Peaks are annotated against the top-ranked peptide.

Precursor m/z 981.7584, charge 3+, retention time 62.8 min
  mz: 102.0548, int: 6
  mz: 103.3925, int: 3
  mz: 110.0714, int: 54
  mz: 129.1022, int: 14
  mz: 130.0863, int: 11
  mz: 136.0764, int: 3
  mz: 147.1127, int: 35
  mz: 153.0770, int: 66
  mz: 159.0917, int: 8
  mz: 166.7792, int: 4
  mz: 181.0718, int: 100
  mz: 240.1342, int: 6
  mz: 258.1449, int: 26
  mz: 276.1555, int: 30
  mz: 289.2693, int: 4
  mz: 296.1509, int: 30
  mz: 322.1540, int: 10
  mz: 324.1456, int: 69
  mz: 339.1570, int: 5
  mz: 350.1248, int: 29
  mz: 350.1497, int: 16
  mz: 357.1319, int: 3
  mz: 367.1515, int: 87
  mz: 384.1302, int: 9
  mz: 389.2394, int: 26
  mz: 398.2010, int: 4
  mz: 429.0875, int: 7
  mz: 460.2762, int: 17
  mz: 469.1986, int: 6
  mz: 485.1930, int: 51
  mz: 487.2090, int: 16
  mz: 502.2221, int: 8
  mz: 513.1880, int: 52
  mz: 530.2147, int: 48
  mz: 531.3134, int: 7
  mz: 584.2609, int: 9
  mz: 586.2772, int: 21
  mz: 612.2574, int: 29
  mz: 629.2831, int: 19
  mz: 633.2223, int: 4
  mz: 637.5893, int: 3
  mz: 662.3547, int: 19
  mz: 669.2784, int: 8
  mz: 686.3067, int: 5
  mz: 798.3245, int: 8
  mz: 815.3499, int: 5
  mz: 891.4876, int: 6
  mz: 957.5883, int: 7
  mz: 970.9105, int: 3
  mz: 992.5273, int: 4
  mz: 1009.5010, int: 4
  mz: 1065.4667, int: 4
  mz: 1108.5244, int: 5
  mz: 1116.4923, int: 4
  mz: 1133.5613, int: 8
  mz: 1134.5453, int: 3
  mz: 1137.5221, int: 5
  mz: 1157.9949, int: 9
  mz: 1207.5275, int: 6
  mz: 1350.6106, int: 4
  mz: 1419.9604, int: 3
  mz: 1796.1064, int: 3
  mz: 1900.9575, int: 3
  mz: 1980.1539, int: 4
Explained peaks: 147.1127 = y1 +K, 276.1555 = y2 +E, 389.2394 = y3 +L, 460.2762 = y4 +A, 531.3134 = y5 +A, 662.3547 = y6 +M, 1133.5613 = y10, 1157.9949 = y21(2+), 1207.5275 = y22(2+) +V, 181.0718 = b1 +(+43.01)-H, 367.1515 = b2 +W, 530.2147 = b3 +Y, 629.2831 = b4 +V, 686.3067 = b5 +G, 815.3499 = b6 +E, 129.1022 = y1-H2O, 130.0863 = y1-NH3, 258.1449 = y2-H2O, 153.0770 = a1, 339.1570 = a2, 502.2221 = a3, 322.1540 = int(WY-CO), 350.1497 = int(WY), 102.0548 = immonium E, 110.0714 = immonium H, 136.0764 = immonium Y, 159.0917 = immonium W
Potential peptides:
1. (+43.01)-HWYVGEGMEEGEFSEAREDMAALEK	99%
Modified residues: carbamylation on the N-terminus
Chemical formula: C126H183N33O45S2
Monoisotopic mass: 2942.2487 Da
Error: +1.6 ppm
Matched intensity: 60%
Backbone bonds with an ion: 13 of 24
Precursor neutral mass: 2942.253 Da

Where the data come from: The sample was sourced from Homo sapiens. Sample details: clinical group: histologically normal; time: adult; material: CD4+ T cells; extract: basic reversed-phase peptide fractionation; method: basic reversed-phase fractionation, LTQ Orbitrap Velos; fraction: 20. Peptide fragmentation: HCD.